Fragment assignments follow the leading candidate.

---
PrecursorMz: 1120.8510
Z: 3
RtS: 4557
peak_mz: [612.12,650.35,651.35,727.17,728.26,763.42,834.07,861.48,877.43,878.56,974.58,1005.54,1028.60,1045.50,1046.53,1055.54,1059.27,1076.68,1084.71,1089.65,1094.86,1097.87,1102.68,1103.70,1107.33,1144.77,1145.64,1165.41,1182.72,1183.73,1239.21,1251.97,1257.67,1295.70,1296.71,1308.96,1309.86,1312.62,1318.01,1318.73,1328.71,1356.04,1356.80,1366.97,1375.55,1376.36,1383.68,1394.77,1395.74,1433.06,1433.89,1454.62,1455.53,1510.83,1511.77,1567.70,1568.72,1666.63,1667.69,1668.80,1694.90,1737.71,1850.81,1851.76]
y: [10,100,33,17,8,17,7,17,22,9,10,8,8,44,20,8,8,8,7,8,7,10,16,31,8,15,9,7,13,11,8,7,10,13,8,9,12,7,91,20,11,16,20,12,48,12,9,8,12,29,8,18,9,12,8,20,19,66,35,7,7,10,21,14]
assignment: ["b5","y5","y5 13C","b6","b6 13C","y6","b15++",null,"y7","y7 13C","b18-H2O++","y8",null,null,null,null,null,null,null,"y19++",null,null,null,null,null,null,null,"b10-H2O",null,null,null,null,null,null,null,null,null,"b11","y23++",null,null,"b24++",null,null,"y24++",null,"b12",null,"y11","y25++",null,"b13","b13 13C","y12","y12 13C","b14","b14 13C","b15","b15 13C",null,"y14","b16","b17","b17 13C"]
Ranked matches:
* [Gln->pyro-Glu]-QPNC[Propionamide]DDPETEEAALVAIDYINQNLPWGYK, probability 99%
Mods: cyclisation to pyroglutamate on the N-terminus and propionamide on C4; Calculated monoisotopic mass: 3359.5292 Da; Mass error: +0.6 ppm; Bonds covered: 16 of 28; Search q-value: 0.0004; Measured neutral mass: 3359.531 Da

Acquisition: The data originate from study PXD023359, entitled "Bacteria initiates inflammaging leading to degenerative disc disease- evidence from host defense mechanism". Biological source: Homo sapiens. Sample conditions: clinical group: degenerated disc. The peptides come from proteins digested with trypsin. The peptide ions were fragmented by CID; the mass spectrometer was LTQ Orbitrap Velos. Fragment m/z values are accurate only to about 0.5.